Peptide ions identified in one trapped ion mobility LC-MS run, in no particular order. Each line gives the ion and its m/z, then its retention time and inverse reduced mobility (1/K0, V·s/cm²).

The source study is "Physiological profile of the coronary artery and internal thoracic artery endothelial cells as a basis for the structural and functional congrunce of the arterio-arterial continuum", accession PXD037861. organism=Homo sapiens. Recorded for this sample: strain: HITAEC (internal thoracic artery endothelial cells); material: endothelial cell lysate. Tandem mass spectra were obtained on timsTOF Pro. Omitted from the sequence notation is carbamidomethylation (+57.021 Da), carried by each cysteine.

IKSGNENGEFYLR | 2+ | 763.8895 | 16.0 min | 1.071
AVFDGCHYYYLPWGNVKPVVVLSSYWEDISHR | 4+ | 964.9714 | 45.8 min | 1.152
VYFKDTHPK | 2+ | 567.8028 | 8.3 min | 0.913
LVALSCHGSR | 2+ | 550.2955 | 10.1 min | 0.902
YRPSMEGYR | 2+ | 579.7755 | 11.4 min | 0.913
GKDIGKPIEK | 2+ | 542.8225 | 6.9 min | 0.883
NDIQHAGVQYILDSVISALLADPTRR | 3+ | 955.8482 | 47.3 min | 1.197
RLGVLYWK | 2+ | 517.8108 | 23.1 min | 0.883
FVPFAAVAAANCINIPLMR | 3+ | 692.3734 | 43.9 min | 1.016
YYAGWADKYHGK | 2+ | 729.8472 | 13.8 min | 1.039
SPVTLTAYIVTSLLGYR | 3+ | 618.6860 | 47.5 min | 0.932
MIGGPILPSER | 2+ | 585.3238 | 22.7 min | 0.911
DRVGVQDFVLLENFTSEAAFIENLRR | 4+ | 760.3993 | 46.7 min | 1.002
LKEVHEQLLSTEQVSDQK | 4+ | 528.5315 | 15.5 min | 0.872
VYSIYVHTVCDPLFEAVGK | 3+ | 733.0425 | 33.8 min | 0.993
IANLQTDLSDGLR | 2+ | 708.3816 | 25.4 min | 1.032
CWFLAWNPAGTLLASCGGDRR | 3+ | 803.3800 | 41.8 min | 1.064
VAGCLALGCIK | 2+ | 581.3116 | 22.3 min | 0.900
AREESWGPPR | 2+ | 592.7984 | 11.5 min | 0.922
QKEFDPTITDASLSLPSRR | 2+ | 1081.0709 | 24.1 min | 1.226
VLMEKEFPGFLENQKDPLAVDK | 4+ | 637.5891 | 31.2 min | 0.950
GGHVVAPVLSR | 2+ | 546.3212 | 13.3 min | 0.900
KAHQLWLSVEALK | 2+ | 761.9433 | 24.8 min | 1.076
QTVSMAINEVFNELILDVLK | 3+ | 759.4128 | 47.7 min | 0.981
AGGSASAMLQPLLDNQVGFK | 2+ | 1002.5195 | 35.8 min | 1.205
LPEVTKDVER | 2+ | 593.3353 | 13.2 min | 0.953
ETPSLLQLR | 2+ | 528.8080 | 25.0 min | 0.874
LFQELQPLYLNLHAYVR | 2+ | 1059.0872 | 39.2 min | 1.264
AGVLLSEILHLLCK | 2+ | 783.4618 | 46.8 min | 1.120
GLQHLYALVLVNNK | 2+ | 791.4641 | 30.5 min | 1.108
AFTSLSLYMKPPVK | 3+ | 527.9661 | 29.0 min | 0.873
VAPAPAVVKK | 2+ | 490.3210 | 8.6 min | 0.878
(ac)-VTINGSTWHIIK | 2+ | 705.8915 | 26.3 min | 1.037
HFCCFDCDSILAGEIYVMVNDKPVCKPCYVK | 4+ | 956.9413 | 37.5 min | 1.124
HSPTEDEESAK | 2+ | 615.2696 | 6.1 min | 0.906
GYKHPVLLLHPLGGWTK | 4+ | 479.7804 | 25.2 min | 0.861
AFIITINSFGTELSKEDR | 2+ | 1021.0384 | 34.8 min | 1.264